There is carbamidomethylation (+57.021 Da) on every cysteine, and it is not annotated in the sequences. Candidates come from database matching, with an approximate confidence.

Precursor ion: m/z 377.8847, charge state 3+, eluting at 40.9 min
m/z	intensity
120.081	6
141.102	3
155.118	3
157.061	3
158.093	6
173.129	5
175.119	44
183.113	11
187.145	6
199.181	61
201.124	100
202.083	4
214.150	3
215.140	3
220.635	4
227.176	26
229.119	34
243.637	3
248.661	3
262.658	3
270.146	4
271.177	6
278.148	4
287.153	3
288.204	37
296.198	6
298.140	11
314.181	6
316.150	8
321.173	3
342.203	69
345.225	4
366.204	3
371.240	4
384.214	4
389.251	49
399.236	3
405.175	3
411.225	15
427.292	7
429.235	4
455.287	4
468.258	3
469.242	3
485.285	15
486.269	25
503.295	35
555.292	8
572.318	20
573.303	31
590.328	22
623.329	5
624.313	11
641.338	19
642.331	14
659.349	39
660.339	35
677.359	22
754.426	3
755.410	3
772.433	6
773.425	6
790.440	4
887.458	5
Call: LLDLSSNTLR [confident]
PTMs: none
Calculated mass: 1130.6295 Da
Error: +2.4 ppm
Bonds covered: 8 of 9
Observed mass: 1130.632 Da
Residues the ladder does not order: none
Peak labels: 201.12 [int. LS], 342.20 [b3], 199.18 [a2], 389.25 [y3], 175.12 [y1], 659.35 [y6-H2O], 288.20 [y2], 660.34 [y6-NH3], 503.30 [y4], 229.12 [int. LD], 573.30 [y5-NH3], 227.18 [b2], 486.27 [y4-NH3], 590.33 [y5], 677.36 [y6], 572.32 [y5-H2O], 485.29 [y4-H2O], 183.11 [int. LS-H2O], 298.14 [int. DLS-H2O], 316.15 [int. DLS], 427.29 [a4], 271.18 [y2-NH3], 158.09 [y1-NH3], 187.15 [int. TL-CO], 772.43 [y7-H2O], 173.13 [int. LS-CO], 887.46 [y8-H2O], 790.44 [y7], 371.24 [y3-H2O], 455.29 [b4], 202.08 [int. SN], 429.24 [int. LDLS], 287.15 [y5-NH3^2], 215.14 [int. TL], 243.64 [y4-NH3^2]

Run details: Sample organism: Homo sapiens. Digest: trypsin. Fragmentation was done with HCD.